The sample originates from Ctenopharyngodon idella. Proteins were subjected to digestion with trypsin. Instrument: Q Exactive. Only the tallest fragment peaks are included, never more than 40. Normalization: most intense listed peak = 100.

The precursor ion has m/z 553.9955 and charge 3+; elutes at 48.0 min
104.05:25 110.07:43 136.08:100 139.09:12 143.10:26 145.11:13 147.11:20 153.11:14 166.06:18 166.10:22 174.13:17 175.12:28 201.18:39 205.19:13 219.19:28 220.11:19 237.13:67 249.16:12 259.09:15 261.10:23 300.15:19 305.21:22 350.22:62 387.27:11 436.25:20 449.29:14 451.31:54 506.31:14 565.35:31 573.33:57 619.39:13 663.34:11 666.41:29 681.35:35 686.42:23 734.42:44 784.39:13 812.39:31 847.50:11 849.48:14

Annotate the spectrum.
451.31 → y1
565.35 → y2
666.41 → y3
237.13 → b2
350.22 → b3
449.29 → b4
506.31 → b5
619.39 → b6
734.42 → b7
847.50 → b8
110.07 → imm. H
305.21 → intact tag

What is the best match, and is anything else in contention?
VHLVGIDIFTNK(+304.21)
Est. probability: 99%

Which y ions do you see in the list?
y1, y2 and y3.

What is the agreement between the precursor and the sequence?
The theoretical m/z is 553.9960, which gives an error of -0.9 ppm.

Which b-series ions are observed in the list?
b2, b3, b4, b5, b6, b7 and b8.

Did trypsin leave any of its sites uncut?
Missed cleavages: none.